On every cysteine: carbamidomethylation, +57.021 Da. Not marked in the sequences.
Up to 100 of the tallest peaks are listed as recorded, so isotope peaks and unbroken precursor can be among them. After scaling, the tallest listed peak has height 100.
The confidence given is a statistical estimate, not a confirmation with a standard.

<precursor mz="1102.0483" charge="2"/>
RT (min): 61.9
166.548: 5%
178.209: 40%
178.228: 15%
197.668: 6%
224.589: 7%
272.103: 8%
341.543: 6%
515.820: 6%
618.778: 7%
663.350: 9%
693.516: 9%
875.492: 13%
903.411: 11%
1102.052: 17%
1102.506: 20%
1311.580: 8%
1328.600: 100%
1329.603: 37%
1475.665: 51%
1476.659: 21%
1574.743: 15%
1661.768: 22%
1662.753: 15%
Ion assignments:
903.41: y7
1328.60: y11
1475.67: y12
1574.74: y13
1661.77: y14
875.49: b7
1311.58: y11-17
1102.05: precursor^2
1329.60: y11 iso1
1476.66: y12 iso1
Best hit: LVSK(+114.04)SVFPEQANNNEWAR
Probability correct: 90%
Elemental formula: C96H147N29O31; Monoisotopic mass: 2202.0818 Da; Mass error: +0.1 ppm; Explained intensity: 66%; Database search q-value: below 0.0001; Precursor neutral mass: 2202.082 Da; Order taken from the database: L1-K4, P8-A11, N12-R18

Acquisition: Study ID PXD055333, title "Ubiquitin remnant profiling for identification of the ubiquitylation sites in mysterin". The sample under study is from Homo sapiens. Sample details: strain: HEK293T; material: cells; genotype: mysterin wild type overexpression; extract: K-ε-GG ubiquitin remnant peptide enrichment. The digest was prepared with trypsin. Instrument and fragmentation method: Orbitrap Fusion Lumos, HCD.